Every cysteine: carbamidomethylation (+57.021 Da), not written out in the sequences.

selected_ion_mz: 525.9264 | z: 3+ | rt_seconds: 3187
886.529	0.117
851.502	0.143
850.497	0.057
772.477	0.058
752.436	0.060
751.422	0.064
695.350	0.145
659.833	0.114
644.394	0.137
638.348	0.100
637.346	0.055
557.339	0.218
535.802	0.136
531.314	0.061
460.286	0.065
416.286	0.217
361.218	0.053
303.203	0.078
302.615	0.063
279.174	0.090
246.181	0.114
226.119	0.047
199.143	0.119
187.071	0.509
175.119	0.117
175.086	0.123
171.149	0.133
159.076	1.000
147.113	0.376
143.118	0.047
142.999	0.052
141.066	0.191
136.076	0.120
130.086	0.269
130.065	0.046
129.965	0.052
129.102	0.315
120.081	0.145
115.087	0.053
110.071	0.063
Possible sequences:
#1 DAADDW[Oxidation]NKLDLGVK 0.70
Neutral mass: 1574.757 Da
Labelled peaks: 147.113 -> y1 +K, 246.181 -> y2 +V, 303.203 -> y3 +G, 416.286 -> y4 +L, 531.314 -> y5 +D, 644.394 -> y6 +L, 886.529 -> y8 +NK, 659.833 -> y11++ +DDW[Oxidation], 695.350 -> y12++ +A, 187.071 -> b2 +DA, 129.102 -> y1-H2O, 130.086 -> y1-NH3, 535.802 -> y9-H2O++, 159.076 -> a2

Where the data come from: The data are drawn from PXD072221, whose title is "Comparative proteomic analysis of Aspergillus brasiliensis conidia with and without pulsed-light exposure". Species: Aspergillus brasiliensis CBS 101740. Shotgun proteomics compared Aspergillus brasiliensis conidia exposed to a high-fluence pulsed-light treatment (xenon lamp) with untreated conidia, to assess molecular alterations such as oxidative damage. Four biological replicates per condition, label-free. The proteins underwent trypsin digestion. Instrument for these spectra: Q Exactive HF.